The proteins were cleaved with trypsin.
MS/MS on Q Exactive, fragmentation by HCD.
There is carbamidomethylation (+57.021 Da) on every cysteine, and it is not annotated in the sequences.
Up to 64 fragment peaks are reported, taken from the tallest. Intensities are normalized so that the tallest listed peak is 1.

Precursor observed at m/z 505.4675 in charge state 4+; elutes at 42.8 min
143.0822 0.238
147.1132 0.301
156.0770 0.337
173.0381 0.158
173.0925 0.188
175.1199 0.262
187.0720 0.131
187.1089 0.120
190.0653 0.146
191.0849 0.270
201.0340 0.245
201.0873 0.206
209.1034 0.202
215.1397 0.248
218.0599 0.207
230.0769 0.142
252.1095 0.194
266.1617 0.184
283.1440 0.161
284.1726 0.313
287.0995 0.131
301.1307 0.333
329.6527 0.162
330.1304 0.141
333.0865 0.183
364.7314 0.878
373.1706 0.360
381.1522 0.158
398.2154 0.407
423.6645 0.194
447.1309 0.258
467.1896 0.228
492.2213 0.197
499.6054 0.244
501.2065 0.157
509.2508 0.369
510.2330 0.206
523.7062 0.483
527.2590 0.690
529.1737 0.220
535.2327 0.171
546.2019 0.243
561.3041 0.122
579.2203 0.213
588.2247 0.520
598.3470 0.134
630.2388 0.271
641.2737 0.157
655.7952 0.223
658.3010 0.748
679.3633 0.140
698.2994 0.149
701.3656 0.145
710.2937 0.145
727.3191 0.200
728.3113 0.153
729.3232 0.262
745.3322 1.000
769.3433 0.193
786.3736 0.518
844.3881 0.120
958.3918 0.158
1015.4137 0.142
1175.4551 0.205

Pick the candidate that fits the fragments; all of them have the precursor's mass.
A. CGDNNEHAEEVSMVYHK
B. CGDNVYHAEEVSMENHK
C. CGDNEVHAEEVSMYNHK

CGDNVYHAEEVSMENHK, choice B. Per candidate, the matched b and y ions number 5 for A, 17 for B and 6 for C.

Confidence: confident, 99%
Matched peaks: 745.3322 = y6, 658.3010 = y5, 527.2590 = y4, 588.2247 = b10++, 523.7062 = b9++, 398.2154 = y3, 509.2508 = y4-H2O, 373.1706 = y6++, 301.1307 = int. YH, 284.1726 = y2, 147.1132 = y1, 447.1309 = b4, 546.2019 = b5, 467.1896 = int. HAEE, 655.7952 = y11++, 529.1737 = b5-NH3, 579.2203 = b10-H2O++, 218.0599 = b2, 201.0873 = int. AE, 510.2330 = y4-NH3, 1175.4551 = b10, 209.1034 = int. HA, 727.3191 = y6-H2O, 423.6645 = b7++, 252.1095 = int. NH, 173.0925 = int. AE-CO, 266.1617 = y2-H2O, 333.0865 = b3, 329.6527 = y5++, 381.1522 = int. ENH, 501.2065 = precursor-NH3++++, 641.2737 = y5-NH3, 728.3113 = y6-NH3, 190.0653 = a2, 230.0769 = int. DN, 330.1304 = int. AEE, 287.0995 = int. GDN, 187.1089 = int. VS